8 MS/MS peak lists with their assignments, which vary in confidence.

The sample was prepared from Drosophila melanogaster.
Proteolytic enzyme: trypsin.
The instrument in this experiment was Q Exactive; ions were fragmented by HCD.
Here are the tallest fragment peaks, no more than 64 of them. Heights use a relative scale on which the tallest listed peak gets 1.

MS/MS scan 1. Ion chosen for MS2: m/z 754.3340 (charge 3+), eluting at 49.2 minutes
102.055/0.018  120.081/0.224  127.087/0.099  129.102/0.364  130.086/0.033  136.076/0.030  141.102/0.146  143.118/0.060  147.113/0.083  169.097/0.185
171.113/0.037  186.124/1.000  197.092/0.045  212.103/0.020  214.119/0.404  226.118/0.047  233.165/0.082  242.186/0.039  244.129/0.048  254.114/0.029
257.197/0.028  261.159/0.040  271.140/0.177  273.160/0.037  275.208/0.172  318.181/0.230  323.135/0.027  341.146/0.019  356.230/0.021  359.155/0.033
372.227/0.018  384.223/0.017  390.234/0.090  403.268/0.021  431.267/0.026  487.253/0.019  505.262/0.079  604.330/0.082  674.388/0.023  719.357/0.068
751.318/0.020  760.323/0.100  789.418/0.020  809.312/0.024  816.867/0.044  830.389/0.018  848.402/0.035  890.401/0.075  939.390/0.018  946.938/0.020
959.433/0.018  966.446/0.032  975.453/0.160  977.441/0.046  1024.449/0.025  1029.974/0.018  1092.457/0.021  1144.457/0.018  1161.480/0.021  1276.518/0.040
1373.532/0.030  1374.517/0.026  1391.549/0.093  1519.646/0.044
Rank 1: NVGIFIKDDS[+79.9663]DEEDVDDKK, probability 0.95
Identified fragments:
102.055/0.018 [imm(E)]  120.081/0.224 [imm(F)]  127.087/0.099 [?]  129.102/0.364 [y1-H2O+]  130.086/0.033 [y1-NH3+]  136.076/0.030 [?]  141.102/0.146 [?]  143.118/0.060 [int GI-CO]  147.113/0.083 [y1+]  169.097/0.185 [?]
171.113/0.037 [int GI]  186.124/1.000 [a2+]  197.092/0.045 [b2-NH3+]  212.103/0.020 [?]  214.119/0.404 [b2+]  226.118/0.047 [?]  233.165/0.082 [int IF-CO]  242.186/0.039 [int IK]  244.129/0.048 [y4-H2O++]  254.114/0.029 [b3-NH3+]
257.197/0.028 [y2-H2O+]  261.159/0.040 [int IF]  271.140/0.177 [b3+]  273.160/0.037 [?]  275.208/0.172 [y2+]  318.181/0.230 [int GIF]  323.135/0.027 [?]  341.146/0.019 [?]  356.230/0.021 [a4+]  359.155/0.033 [int KDD]
372.227/0.018 [y3-H2O+]  384.223/0.017 [b4+]  390.234/0.090 [y3+]  403.268/0.021 [?]  431.267/0.026 [int GIFI]  487.253/0.019 [y4-H2O+]  505.262/0.079 [y4+]  604.330/0.082 [y5+]  674.388/0.023 [?]  719.357/0.068 [y6+]
751.318/0.020 [?]  760.323/0.100 [y13-H3PO4++]  789.418/0.020 [?]  809.312/0.024 [y13++]  816.867/0.044 [y14-H3PO4++]  830.389/0.018 [y7-H2O+]  848.402/0.035 [y7+]  890.401/0.075 [y15-H3PO4++]  939.390/0.018 [y15++]  946.938/0.020 [y16-H3PO4++]
959.433/0.018 [y8-H2O+]  966.446/0.032 [?]  975.453/0.160 [y17-H3PO4++]  977.441/0.046 [y8+]  1024.449/0.025 [y17++]  1029.974/0.018 [?]  1092.457/0.021 [?]  1144.457/0.018 [?]  1161.480/0.021 [y10-H3PO4+]  1276.518/0.040 [y11-H3PO4+]
1373.532/0.030 [?]  1374.517/0.026 [?]  1391.549/0.093 [y12-H3PO4+]  1519.646/0.044 [y13-H3PO4+]

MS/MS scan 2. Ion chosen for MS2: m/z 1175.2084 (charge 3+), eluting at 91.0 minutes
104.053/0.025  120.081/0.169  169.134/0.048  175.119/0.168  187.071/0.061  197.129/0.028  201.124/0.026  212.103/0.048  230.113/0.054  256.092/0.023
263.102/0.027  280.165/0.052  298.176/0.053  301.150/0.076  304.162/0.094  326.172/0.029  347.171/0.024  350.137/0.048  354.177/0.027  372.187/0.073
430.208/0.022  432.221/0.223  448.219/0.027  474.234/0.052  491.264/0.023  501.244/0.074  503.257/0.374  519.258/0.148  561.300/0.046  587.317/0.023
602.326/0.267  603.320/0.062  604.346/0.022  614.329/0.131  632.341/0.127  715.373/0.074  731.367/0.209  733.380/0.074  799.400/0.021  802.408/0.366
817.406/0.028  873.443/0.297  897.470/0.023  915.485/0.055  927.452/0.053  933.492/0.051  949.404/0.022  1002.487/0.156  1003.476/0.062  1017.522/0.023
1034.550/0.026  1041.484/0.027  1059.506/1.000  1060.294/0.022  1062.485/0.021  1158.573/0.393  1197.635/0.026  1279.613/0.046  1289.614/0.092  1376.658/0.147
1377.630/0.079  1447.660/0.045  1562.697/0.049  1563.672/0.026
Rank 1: ATGAAFITSLTNM[+15.9949]DGEESFDASMVGEAAEVAQER as its M+2 isotope, probability 0.85; or ATGAAFITSLTN[+0.9840]M[+15.9949]DGEESFDASMVGEAAEVAQER as its M+1 isotope, probability 0.05
The extra dalton could be deamidation or an isotope peak.
Identified fragments under the best match:
104.053/0.025 [imm(M)]  120.081/0.169 [imm(F)]  169.134/0.048 [?]  175.119/0.168 [y1+]  187.071/0.061 [int GE]  197.129/0.028 [?]  201.124/0.026 [int SL]  212.103/0.048 [b3-H2O+]  230.113/0.054 [b3+]  256.092/0.023 [?]
263.102/0.027 [int FD]  280.165/0.052 [?]  298.176/0.053 [?]  301.150/0.076 [b4+]  304.162/0.094 [y2+]  326.172/0.029 [?]  347.171/0.024 [int GAAF]  350.137/0.048 [int SFD]  354.177/0.027 [b5-H2O+]  372.187/0.073 [b5+]
430.208/0.022 [?]  432.221/0.223 [y3+]  448.219/0.027 [?]  474.234/0.052 [?]  491.264/0.023 [a6+]  501.244/0.074 [b6-H2O+]  503.257/0.374 [y4+]  519.258/0.148 [b6+]  561.300/0.046 [?]  587.317/0.023 [?]
602.326/0.267 [y5+]  603.320/0.062 [?]  604.346/0.022 [a7+]  614.329/0.131 [b7-H2O+]  632.341/0.127 [b7+]  715.373/0.074 [b8-H2O+]  731.367/0.209 [y6+]  733.380/0.074 [b8+]  799.400/0.021 [?]  802.408/0.366 [y7+]
817.406/0.028 [?]  873.443/0.297 [y8+]  897.470/0.023 [?]  915.485/0.055 [b10-H2O+]  927.452/0.053 [?]  933.492/0.051 [?]  949.404/0.022 [?]  1002.487/0.156 [y9+]  1003.476/0.062 [?]  1017.522/0.023 [?]
1034.550/0.026 [b11+]  1041.484/0.027 [?]  1059.506/1.000 [y10+]  1060.294/0.022 [?]  1062.485/0.021 [?]  1158.573/0.393 [y11+]  1197.635/0.026 [?]  1279.613/0.046 [?]  1289.614/0.092 [y12+]  1376.658/0.147 [y13+]
1377.630/0.079 [?]  1447.660/0.045 [?]  1562.697/0.049 [y15+]  1563.672/0.026 [?]

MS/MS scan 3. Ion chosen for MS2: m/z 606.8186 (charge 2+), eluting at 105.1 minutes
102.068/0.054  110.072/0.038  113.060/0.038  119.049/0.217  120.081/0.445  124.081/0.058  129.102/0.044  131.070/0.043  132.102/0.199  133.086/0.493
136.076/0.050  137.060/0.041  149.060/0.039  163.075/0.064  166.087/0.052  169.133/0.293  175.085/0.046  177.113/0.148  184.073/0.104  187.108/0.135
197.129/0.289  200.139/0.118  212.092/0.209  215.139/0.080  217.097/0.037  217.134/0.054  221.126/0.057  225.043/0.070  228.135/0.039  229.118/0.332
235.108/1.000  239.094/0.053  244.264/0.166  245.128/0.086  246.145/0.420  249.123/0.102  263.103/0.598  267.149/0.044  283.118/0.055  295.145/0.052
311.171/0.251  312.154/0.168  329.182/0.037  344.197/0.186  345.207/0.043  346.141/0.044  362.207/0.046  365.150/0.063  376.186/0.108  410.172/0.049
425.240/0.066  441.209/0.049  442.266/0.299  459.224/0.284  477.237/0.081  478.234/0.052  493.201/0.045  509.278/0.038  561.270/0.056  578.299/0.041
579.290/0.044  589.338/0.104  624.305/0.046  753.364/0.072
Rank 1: DFLTFFPVNI, probability 0.99
Identified fragments:
102.068/0.054 [?]  110.072/0.038 [?]  113.060/0.038 [?]  119.049/0.217 [?]  120.081/0.445 [imm(F)]  124.081/0.058 [?]  129.102/0.044 [?]  131.070/0.043 [?]  132.102/0.199 [y1+]  133.086/0.493 [?]
136.076/0.050 [?]  137.060/0.041 [?]  149.060/0.039 [?]  163.075/0.064 [?]  166.087/0.052 [?]  169.133/0.293 [int PV-CO]  175.085/0.046 [?]  177.113/0.148 [?]  184.073/0.104 [?]  187.108/0.135 [?]
197.129/0.289 [int PV]  200.139/0.118 [?]  212.092/0.209 [?]  215.139/0.080 [int LT]  217.097/0.037 [?]  217.134/0.054 [int FP-CO]  221.126/0.057 [?]  225.043/0.070 [?]  228.135/0.039 [y2-H2O+]  229.118/0.332 [y2-NH3+]
235.108/1.000 [a2+]  239.094/0.053 [?]  244.264/0.166 [?]  245.128/0.086 [int FP]  246.145/0.420 [y2+]  249.123/0.102 [int TF]  263.103/0.598 [b2+]  267.149/0.044 [int FF-CO]  283.118/0.055 [?]  295.145/0.052 [int FF]
311.171/0.251 [int PVN]  312.154/0.168 [?]  329.182/0.037 [?]  344.197/0.186 [int FPV]  345.207/0.043 [?]  346.141/0.044 [?]  362.207/0.046 [int FLT]  365.150/0.063 [?]  376.186/0.108 [b3+]  410.172/0.049 [?]
425.240/0.066 [y4-NH3+]  441.209/0.049 [?]  442.266/0.299 [y4+]  459.224/0.284 [b4-H2O+]  477.237/0.081 [b4+]  478.234/0.052 [?]  493.201/0.045 [?]  509.278/0.038 [int FLTF]  561.270/0.056 [?]  578.299/0.041 [?]
579.290/0.044 [?]  589.338/0.104 [y5+]  624.305/0.046 [b5+]  753.364/0.072 [b6-H2O+]

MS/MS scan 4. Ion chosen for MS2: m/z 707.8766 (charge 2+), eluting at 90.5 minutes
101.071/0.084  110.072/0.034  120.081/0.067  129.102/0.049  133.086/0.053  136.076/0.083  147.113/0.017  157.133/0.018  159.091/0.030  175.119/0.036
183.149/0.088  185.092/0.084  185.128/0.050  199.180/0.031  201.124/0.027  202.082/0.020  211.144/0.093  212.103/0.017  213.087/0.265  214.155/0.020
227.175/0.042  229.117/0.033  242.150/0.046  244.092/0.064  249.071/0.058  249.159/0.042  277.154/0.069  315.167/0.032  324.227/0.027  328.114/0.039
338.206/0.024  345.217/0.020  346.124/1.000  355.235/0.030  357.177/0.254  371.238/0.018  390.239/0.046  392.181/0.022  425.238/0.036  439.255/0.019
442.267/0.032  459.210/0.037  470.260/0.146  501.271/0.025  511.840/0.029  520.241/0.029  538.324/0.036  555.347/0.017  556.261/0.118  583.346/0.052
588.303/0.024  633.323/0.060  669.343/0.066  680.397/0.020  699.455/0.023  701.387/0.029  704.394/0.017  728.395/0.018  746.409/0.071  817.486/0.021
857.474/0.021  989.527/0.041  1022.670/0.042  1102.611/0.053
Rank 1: LDQLIYIPLPDD, probability 0.99
Identified fragments:
101.071/0.084 [imm(Q)]  110.072/0.034 [?]  120.081/0.067 [?]  129.102/0.049 [?]  133.086/0.053 [?]  136.076/0.083 [imm(Y)]  147.113/0.017 [?]  157.133/0.018 [?]  159.091/0.030 [?]  175.119/0.036 [?]
183.149/0.088 [int IP-CO]  185.092/0.084 [int PD-CO]  185.128/0.050 [?]  199.180/0.031 [int LI-CO]  201.124/0.027 [a2+]  202.082/0.020 [?]  211.144/0.093 [int IP]  212.103/0.017 [?]  213.087/0.265 [int PD]  214.155/0.020 [int QL-CO]
227.175/0.042 [int LI]  229.117/0.033 [b2+]  242.150/0.046 [int QL]  244.092/0.064 [int DQ]  249.071/0.058 [y2+]  249.159/0.042 [int IY-CO]  277.154/0.069 [int IY]  315.167/0.032 [?]  324.227/0.027 [int IPL]  328.114/0.039 [y3-H2O+]
338.206/0.024 [?]  345.217/0.020 [?]  346.124/1.000 [y3+]  355.235/0.030 [int QLI]  357.177/0.254 [b3+]  371.238/0.018 [?]  390.239/0.046 [int LIY]  392.181/0.022 [?]  425.238/0.036 [?]  439.255/0.019 [?]
442.267/0.032 [a4+]  459.210/0.037 [y4+]  470.260/0.146 [b4+]  501.271/0.025 [?]  511.840/0.029 [?]  520.241/0.029 [?]  538.324/0.036 [?]  555.347/0.017 [a5+]  556.261/0.118 [y5+]  583.346/0.052 [b5+]
588.303/0.024 [?]  633.323/0.060 [?]  669.343/0.066 [y6+]  680.397/0.020 [?]  699.455/0.023 [?]  701.387/0.029 [?]  704.394/0.017 [?]  728.395/0.018 [b6-H2O+]  746.409/0.071 [b6+]  817.486/0.021 [?]
857.474/0.021 [?]  989.527/0.041 [?]  1022.670/0.042 [?]  1102.611/0.053 [?]

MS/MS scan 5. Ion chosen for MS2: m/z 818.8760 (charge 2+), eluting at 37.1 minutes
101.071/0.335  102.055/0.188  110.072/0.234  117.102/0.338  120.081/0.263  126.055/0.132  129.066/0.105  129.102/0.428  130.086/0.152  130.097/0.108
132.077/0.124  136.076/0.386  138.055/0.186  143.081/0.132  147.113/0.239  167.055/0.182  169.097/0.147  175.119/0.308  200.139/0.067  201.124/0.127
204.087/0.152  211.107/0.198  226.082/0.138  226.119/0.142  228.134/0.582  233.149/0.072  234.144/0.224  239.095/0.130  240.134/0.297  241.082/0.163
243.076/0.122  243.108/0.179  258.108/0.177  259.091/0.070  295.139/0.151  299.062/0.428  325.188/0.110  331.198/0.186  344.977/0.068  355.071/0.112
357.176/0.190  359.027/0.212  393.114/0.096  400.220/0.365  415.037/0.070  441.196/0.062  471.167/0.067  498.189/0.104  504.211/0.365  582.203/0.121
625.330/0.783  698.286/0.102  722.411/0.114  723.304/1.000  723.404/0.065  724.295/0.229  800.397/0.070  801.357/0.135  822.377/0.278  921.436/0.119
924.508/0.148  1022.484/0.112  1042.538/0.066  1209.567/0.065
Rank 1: VQEEETVVPQS[+79.9663]PSK, probability 0.98
Identified fragments:
101.071/0.335 [imm(Q)]  102.055/0.188 [imm(E)]  110.072/0.234 [?]  117.102/0.338 [?]  120.081/0.263 [?]  126.055/0.132 [?]  129.066/0.105 [?]  129.102/0.428 [y1-H2O+]  130.086/0.152 [y1-NH3+]  130.097/0.108 [?]
132.077/0.124 [?]  136.076/0.386 [?]  138.055/0.186 [?]  143.081/0.132 [?]  147.113/0.239 [y1+]  167.055/0.182 [?]  169.097/0.147 [?]  175.119/0.308 [?]  200.139/0.067 [a2+]  201.124/0.127 [?]
204.087/0.152 [?]  211.107/0.198 [b2-NH3+]  226.082/0.138 [?]  226.119/0.142 [?]  228.134/0.582 [b2+]  233.149/0.072 [?]  234.144/0.224 [y2+]  239.095/0.130 [?]  240.134/0.297 [?]  241.082/0.163 [?]
243.076/0.122 [?]  243.108/0.179 [?]  258.108/0.177 [?]  259.091/0.070 [?]  295.139/0.151 [?]  299.062/0.428 [?]  325.188/0.110 [int VPQ]  331.198/0.186 [y3+]  344.977/0.068 [?]  355.071/0.112 [?]
357.176/0.190 [b3+]  359.027/0.212 [?]  393.114/0.096 [int PQS[+79.9663]]  400.220/0.365 [y4-H3PO4+]  415.037/0.070 [?]  441.196/0.062 [?]  471.167/0.067 [?]  498.189/0.104 [y4+]  504.211/0.365 [?]  582.203/0.121 [?]
625.330/0.783 [y6-H3PO4+]  698.286/0.102 [b6-H2O+]  722.411/0.114 [?]  723.304/1.000 [y6+]  723.404/0.065 [?]  724.295/0.229 [?]  800.397/0.070 [?]  801.357/0.135 [?]  822.377/0.278 [y7+]  921.436/0.119 [y8+]
924.508/0.148 [y9-H3PO4+]  1022.484/0.112 [y9+]  1042.538/0.066 [?]  1209.567/0.065 [?]

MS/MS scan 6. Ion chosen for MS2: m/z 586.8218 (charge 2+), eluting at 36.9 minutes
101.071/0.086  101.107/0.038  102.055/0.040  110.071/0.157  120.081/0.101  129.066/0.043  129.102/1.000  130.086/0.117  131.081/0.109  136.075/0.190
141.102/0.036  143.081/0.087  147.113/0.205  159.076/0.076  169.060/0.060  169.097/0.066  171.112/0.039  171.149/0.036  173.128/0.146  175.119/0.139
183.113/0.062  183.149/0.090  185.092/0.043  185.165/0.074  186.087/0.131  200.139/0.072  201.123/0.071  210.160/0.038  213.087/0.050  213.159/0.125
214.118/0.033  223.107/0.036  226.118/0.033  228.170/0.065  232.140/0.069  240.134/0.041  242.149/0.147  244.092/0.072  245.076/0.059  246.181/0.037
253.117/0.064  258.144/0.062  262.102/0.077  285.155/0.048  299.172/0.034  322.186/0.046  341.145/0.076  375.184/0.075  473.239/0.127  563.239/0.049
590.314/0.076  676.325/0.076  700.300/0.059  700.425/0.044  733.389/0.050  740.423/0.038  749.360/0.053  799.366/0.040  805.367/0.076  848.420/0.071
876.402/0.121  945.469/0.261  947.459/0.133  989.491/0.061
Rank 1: KVPDQMDIVK, probability 0.99
Identified fragments:
101.071/0.086 [imm(Q)]  101.107/0.038 [a1+]  102.055/0.040 [?]  110.071/0.157 [?]  120.081/0.101 [?]  129.066/0.043 [?]  129.102/1.000 [y1-H2O+]  130.086/0.117 [y1-NH3+]  131.081/0.109 [?]  136.075/0.190 [?]
141.102/0.036 [?]  143.081/0.087 [?]  147.113/0.205 [y1+]  159.076/0.076 [?]  169.060/0.060 [?]  169.097/0.066 [?]  171.112/0.039 [?]  171.149/0.036 [?]  173.128/0.146 [?]  175.119/0.139 [?]
183.113/0.062 [?]  183.149/0.090 [?]  185.092/0.043 [?]  185.165/0.074 [?]  186.087/0.131 [?]  200.139/0.072 [?]  201.123/0.071 [?]  210.160/0.038 [b2-H2O+]  213.087/0.050 [?]  213.159/0.125 [?]
214.118/0.033 [?]  223.107/0.036 [?]  226.118/0.033 [?]  228.170/0.065 [b2+]  232.140/0.069 [?]  240.134/0.041 [?]  242.149/0.147 [?]  244.092/0.072 [?]  245.076/0.059 [?]  246.181/0.037 [y2+]
253.117/0.064 [?]  258.144/0.062 [?]  262.102/0.077 [?]  285.155/0.048 [?]  299.172/0.034 [?]  322.186/0.046 [?]  341.145/0.076 [?]  375.184/0.075 [?]  473.239/0.127 [y8++]  563.239/0.049 [?]
590.314/0.076 [?]  676.325/0.076 [?]  700.300/0.059 [?]  700.425/0.044 [?]  733.389/0.050 [y6+]  740.423/0.038 [?]  749.360/0.053 [?]  799.366/0.040 [?]  805.367/0.076 [?]  848.420/0.071 [y7+]
876.402/0.121 [?]  945.469/0.261 [y8+]  947.459/0.133 [?]  989.491/0.061 [?]

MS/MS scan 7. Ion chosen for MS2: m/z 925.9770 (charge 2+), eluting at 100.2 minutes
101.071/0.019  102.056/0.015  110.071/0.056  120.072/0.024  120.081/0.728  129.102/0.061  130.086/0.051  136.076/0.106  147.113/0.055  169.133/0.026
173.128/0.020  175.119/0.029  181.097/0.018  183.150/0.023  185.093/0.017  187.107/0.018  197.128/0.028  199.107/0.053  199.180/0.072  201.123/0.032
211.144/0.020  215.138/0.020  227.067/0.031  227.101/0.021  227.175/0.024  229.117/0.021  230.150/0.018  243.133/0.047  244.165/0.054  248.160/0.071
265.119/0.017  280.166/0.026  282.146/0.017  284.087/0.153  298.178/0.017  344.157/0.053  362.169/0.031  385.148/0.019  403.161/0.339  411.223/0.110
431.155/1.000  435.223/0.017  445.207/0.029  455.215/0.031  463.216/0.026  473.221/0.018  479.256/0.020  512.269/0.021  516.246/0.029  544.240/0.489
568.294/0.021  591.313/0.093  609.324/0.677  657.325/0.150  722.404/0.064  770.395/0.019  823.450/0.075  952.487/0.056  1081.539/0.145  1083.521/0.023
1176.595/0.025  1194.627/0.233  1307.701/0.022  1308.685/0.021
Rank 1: EN[-17.0265]GFLILEETLPTYTK, probability 0.70
Identified fragments:
101.071/0.019 [?]  102.056/0.015 [a1+]  110.071/0.056 [?]  120.072/0.024 [?]  120.081/0.728 [imm(F)]  129.102/0.061 [y1-H2O+]  130.086/0.051 [y1-NH3+]  136.076/0.106 [imm(Y)]  147.113/0.055 [y1+]  169.133/0.026 [?]
173.128/0.020 [?]  175.119/0.029 [?]  181.097/0.018 [int PT-H2O]  183.150/0.023 [int LP-CO]  185.093/0.017 [?]  187.107/0.018 [?]  197.128/0.028 [int TL-H2O]  199.107/0.053 [int PT]  199.180/0.072 [int LI-CO]  201.123/0.032 [?]
211.144/0.020 [int LP]  215.138/0.020 [int TL]  227.067/0.031 [b2+]  227.101/0.021 [?]  227.175/0.024 [int LI]  229.117/0.021 [?]  230.150/0.018 [y2-H2O+]  243.133/0.047 [int LE]  244.165/0.054 [?]  248.160/0.071 [y2+]
265.119/0.017 [int TY]  280.166/0.026 [?]  282.146/0.017 [?]  284.087/0.153 [b3+]  298.178/0.017 [?]  344.157/0.053 [int PTY-H2O]  362.169/0.031 [int PTY]  385.148/0.019 [?]  403.161/0.339 [a4+]  411.223/0.110 [y3+]
431.155/1.000 [b4+]  435.223/0.017 [?]  445.207/0.029 [?]  455.215/0.031 [?]  463.216/0.026 [int PTYT]  473.221/0.018 [int LEET]  479.256/0.020 [?]  512.269/0.021 [y4+]  516.246/0.029 [a5+]  544.240/0.489 [b5+]
568.294/0.021 [?]  591.313/0.093 [y5-H2O+]  609.324/0.677 [y5+]  657.325/0.150 [b6+]  722.404/0.064 [y6+]  770.395/0.019 [b7+]  823.450/0.075 [y7+]  952.487/0.056 [y8+]  1081.539/0.145 [y9+]  1083.521/0.023 [?]
1176.595/0.025 [y10-H2O+]  1194.627/0.233 [y10+]  1307.701/0.022 [y11+]  1308.685/0.021 [?]

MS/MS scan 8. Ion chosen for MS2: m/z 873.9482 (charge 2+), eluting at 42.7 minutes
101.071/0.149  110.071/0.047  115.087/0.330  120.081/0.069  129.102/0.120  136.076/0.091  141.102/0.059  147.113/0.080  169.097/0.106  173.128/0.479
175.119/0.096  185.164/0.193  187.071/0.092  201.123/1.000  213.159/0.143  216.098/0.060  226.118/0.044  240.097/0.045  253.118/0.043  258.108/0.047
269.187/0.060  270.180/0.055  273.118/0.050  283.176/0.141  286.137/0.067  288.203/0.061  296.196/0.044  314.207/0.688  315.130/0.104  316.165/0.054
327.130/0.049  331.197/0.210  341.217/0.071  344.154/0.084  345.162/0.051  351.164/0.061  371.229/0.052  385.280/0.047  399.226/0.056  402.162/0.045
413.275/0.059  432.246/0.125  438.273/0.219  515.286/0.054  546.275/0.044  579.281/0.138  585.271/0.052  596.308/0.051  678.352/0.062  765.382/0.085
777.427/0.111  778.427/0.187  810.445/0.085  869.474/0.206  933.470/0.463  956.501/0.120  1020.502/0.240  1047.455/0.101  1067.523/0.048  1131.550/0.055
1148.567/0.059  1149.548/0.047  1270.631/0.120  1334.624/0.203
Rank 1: TVLVGEQSPASVM[+15.9949]TPSK, probability 0.99
Identified fragments:
101.071/0.149 [imm(Q)]  110.071/0.047 [?]  115.087/0.330 [?]  120.081/0.069 [?]  129.102/0.120 [y1-H2O+]  136.076/0.091 [?]  141.102/0.059 [int PA-CO]  147.113/0.080 [y1+]  169.097/0.106 [int PA]  173.128/0.479 [a2+]
175.119/0.096 [?]  185.164/0.193 [int VL-CO]  187.071/0.092 [int GE]  201.123/1.000 [b2+]  213.159/0.143 [int VL]  216.098/0.060 [int QS]  226.118/0.044 [?]  240.097/0.045 [int EQ-H2O]  253.118/0.043 [?]  258.108/0.047 [int EQ]
269.187/0.060 [?]  270.180/0.055 [int LVG]  273.118/0.050 [?]  283.176/0.141 [?]  286.137/0.067 [int VGE]  288.203/0.061 [?]  296.196/0.044 [b3-H2O+]  314.207/0.688 [b3+]  315.130/0.104 [int GEQ]  316.165/0.054 [?]
327.130/0.049 [?]  331.197/0.210 [y3+]  341.217/0.071 [?]  344.154/0.084 [?]  345.162/0.051 [?]  351.164/0.061 [?]  371.229/0.052 [?]  385.280/0.047 [a4+]  399.226/0.056 [int LVGE]  402.162/0.045 [int GEQS]
413.275/0.059 [b4+]  432.246/0.125 [y4+]  438.273/0.219 [?]  515.286/0.054 [y5-CH4SO+]  546.275/0.044 [?]  579.281/0.138 [y5+]  585.271/0.052 [?]  596.308/0.051 [?]  678.352/0.062 [y6+]  765.382/0.085 [y7+]
777.427/0.111 [?]  778.427/0.187 [?]  810.445/0.085 [?]  869.474/0.206 [y9-CH4SO+]  933.470/0.463 [y9+]  956.501/0.120 [y10-CH4SO+]  1020.502/0.240 [y10+]  1047.455/0.101 [?]  1067.523/0.048 [?]  1131.550/0.055 [?]
1148.567/0.059 [y11+]  1149.548/0.047 [?]  1270.631/0.120 [y13-CH4SO+]  1334.624/0.203 [y13+]